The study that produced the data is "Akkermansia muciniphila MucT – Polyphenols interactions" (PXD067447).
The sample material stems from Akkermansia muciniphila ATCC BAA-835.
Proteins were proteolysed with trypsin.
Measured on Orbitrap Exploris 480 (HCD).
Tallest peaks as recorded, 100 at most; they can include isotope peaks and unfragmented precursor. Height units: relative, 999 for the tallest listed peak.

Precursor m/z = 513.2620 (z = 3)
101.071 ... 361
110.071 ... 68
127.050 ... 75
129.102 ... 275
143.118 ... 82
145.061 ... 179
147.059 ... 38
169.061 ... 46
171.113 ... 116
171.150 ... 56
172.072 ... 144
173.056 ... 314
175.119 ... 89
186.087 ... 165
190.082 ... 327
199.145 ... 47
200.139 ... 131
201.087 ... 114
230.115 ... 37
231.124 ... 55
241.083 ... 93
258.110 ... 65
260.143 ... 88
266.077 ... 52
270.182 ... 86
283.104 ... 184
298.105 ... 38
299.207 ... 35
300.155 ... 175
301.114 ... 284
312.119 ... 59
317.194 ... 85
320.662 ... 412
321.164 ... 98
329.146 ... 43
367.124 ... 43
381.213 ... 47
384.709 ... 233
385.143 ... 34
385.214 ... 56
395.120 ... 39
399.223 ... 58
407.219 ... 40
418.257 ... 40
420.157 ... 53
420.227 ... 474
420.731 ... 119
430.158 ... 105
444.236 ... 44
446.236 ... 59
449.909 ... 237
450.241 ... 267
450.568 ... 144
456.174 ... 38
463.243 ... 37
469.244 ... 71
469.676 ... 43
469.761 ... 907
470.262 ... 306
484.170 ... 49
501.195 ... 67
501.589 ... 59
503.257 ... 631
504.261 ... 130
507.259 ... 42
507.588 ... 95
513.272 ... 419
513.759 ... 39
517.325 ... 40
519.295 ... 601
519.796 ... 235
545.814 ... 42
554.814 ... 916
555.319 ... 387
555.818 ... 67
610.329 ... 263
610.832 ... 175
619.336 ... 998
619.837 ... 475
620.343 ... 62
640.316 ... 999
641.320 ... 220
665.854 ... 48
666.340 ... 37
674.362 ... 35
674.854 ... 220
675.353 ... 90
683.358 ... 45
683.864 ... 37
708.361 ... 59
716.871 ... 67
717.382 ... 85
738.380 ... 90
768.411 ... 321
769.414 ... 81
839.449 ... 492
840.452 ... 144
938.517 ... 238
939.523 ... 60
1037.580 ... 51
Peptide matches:
1. DGQEAVVAKHGEAAR (99%)
Mods: none
Error: -0.2 ppm
Bonds covered: 12 of 14
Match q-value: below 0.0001
Interpreted peaks: 101.071 is immonium Q, 110.071 is immonium H, 143.118 is internal AV-CO, 145.061 is a2+, 171.113 is internal AV, 171.150 is internal VV-CO, 173.056 is b2+, 175.119 is y1+, 186.087 is internal GQ, 199.145 is internal VV, 200.139 is internal AK, 201.087 is internal EA, 230.115 is internal QE-CO, 258.110 is internal QE, 270.182 is internal AVV, 283.104 is b3-H2O+, 299.207 is internal VAK, 300.155 is internal EAV, 301.114 is b3+, 317.194 is y3+, 320.662 is y6++, 321.164 is y6++ iso1, 329.146 is internal QEA, 384.709 is y7++, 385.214 is y7++ iso1, 399.223 is internal EAVV, 420.227 is y8++, 420.731 is y8++ iso1, 430.158 is b4+, 446.236 is y4+, 469.761 is y9++, 470.262 is y9++ iso1, 484.170 is b5-NH3+, 501.195 is b5+, 503.257 is y5+, 504.261 is y5+ iso1, 507.259 is precursor-H2O+++, 507.588 is precursor-NH3+++, 519.295 is y10++, 519.796 is y10++ iso1, 545.814 is y11-H2O++, 554.814 is y11++, 555.319 is y11++ iso1, 555.818 is y11++ iso2, 610.329 is y12-H2O++, 610.832 is y12-H2O++ iso1, 619.336 is y12++, 619.837 is y12++ iso1, 620.343 is y12++ iso2, 640.316 is y6+, 641.320 is y6+ iso1, 674.362 is y13-H2O++, 674.854 is y13-NH3++, 675.353 is y13-NH3++ iso1, 768.411 is y7+, 769.414 is y7+ iso1, 839.449 is y8+, 840.452 is y8+ iso1, 938.517 is y9+, 939.523 is y9+ iso1, 1037.580 is y10+